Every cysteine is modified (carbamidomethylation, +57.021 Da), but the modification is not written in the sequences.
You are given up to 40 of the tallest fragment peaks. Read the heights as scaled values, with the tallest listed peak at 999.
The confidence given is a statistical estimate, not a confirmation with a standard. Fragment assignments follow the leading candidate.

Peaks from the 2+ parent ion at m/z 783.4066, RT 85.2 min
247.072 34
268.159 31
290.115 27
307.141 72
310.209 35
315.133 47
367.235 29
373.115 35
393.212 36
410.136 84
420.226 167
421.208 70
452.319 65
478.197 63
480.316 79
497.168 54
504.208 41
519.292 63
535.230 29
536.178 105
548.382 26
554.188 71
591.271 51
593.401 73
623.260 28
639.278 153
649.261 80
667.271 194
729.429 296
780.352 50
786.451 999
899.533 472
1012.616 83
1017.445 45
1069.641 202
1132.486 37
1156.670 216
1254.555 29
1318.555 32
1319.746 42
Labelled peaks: 786.451 -> y7+; 899.533 -> y8+; 729.429 -> y6+; 1156.670 -> y11+; 1069.641 -> y10+; 667.271 -> b6+; 420.226 -> y3+; 639.278 -> a6+; 536.178 -> b5-H2O+; 410.136 -> b3+; 1012.616 -> y9+; 649.261 -> b6-H2O+; 307.141 -> y2+; 554.188 -> b5+; 421.208 -> internal-YSGL; 519.292 -> y4+; 497.168 -> b4+; 780.352 -> b7+; 310.209 -> internal-PLV; 247.072 -> b2+; 367.235 -> internal-GPLV; 290.115 -> y2-NH3+
Peptide: DMYSGLIGPLVICK, 0.99
Mods: only the fixed ones
Theoretical neutral mass: 1564.7993 Da
Mass error: -0.4 ppm
Share of listed intensity explained: 82%
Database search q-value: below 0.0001
Neutral mass: 1564.799 Da
Residues whose order the peaks leave open: D1-M2, P9-L10, C13-K14

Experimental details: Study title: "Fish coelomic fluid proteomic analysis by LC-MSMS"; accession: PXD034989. Enzyme: trypsin. MS instrument: timsTOF Pro.